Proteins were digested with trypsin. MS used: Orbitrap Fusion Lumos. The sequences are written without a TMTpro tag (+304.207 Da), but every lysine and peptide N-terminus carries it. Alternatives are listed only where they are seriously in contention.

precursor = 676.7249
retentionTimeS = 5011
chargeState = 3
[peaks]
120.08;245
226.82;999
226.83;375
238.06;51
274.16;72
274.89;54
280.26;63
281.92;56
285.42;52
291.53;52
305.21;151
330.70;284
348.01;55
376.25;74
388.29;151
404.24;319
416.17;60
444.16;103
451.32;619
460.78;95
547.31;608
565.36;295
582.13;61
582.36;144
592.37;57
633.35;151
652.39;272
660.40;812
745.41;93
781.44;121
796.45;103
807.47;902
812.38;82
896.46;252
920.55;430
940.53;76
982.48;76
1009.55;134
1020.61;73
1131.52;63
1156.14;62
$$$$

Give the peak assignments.
451.32 → y(1) +K
565.36 → y(2) +N
652.39 → y(3) +S
781.44 → y(4) +E
896.46 → y(5) +D
1009.55 → y(6) +L
547.31 → b(2) +NQ
660.40 → b(3) +L
807.47 → b(4) +F
920.55 → b(5) +I
796.45 → y(11)-H2O++
120.08 → imm(F)
305.21 → intact tag

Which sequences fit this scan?
NQLFIVLDESNK
Match probability: 99%
Competing matches: n/a